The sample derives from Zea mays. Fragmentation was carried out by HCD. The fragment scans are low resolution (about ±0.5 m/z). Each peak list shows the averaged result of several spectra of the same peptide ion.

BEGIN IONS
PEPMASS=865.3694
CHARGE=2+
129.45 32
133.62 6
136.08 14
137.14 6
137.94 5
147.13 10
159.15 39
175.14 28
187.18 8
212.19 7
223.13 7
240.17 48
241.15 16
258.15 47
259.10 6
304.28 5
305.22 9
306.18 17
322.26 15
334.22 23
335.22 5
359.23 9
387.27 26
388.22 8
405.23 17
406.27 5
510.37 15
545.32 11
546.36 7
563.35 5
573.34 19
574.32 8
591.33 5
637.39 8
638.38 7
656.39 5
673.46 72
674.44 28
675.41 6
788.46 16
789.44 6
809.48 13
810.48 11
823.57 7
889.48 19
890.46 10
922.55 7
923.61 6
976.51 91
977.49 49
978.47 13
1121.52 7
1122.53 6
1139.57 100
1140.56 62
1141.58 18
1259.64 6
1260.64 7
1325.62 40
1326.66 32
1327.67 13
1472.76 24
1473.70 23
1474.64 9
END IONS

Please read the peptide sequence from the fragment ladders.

A precursor at m/z 865.3694 with charge 2+ means a neutral mass of 1728.724 Da.

y-ion ladder, read starting at the C-terminus, from H2O plus a proton (19.018):
y1 175.14: +156.12 = R
y2 322.26: +147.12 = F
y4 510.37: +188.11 = maybe G + M, or S + T; order not shown
y5 673.46: +163.09 = Y
y6 788.46: +115.00 = D
y7 889.48: +101.02 = T
y8 976.51: +87.03 = S
y9 1139.57: +163.06 = Y
y10 1325.62: +186.05 = W
y11 1472.76: +147.14 = F
End of the y ladder to MH+: 256.97 = maybe A + W, or E + K/Q, or R + T; order not shown

Starting from a proton (1.007), the b series reads from the N-terminus:
b2 258.15: +257.14 = maybe A + W, or E + K/Q, or R + T; order not shown
b3 405.23: +147.08 = F
b4 591.33: +186.10 = W

Partial sequence: (257.14 Da)FWYSTDY(188.11 Da)FR.

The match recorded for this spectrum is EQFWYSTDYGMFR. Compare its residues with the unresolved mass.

EQ accounts for the 257.14 gap (calc. 257.101).
GM accounts for the 188.11 gap (calc. 188.062).
Total: 1728.724 Da calculated, 1728.724 Da from the precursor.

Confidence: 99%
Identified fragments: y1 = 175.14, y2 = 322.26, y4 = 510.37, y5 = 673.46, y6 = 788.46, y7 = 889.48, y8 = 976.51, y9 = 1139.57, y10 = 1325.62, y11 = 1472.76, b2 = 258.15, b3 = 405.23, b4 = 591.33, y2-H2O = 304.28, y2-NH3 = 305.22, y5-NH3 = 656.39, y9-H2O = 1121.52, b2-H2O = 240.17, b3-H2O = 387.27, b4-H2O = 573.34, b6-H2O = 823.57, b10-H2O = 1259.64, b10-NH3 = 1260.64, a4 = 563.35, immonium Y = 136.08, immonium W = 159.15, b3 isotope = 406.27, y5 isotope = 674.44, y6 isotope = 789.44, y7 isotope = 890.46, y8 isotope = 977.49, y9 isotope = 1140.56, y10 isotope = 1326.66, y11 isotope = 1473.70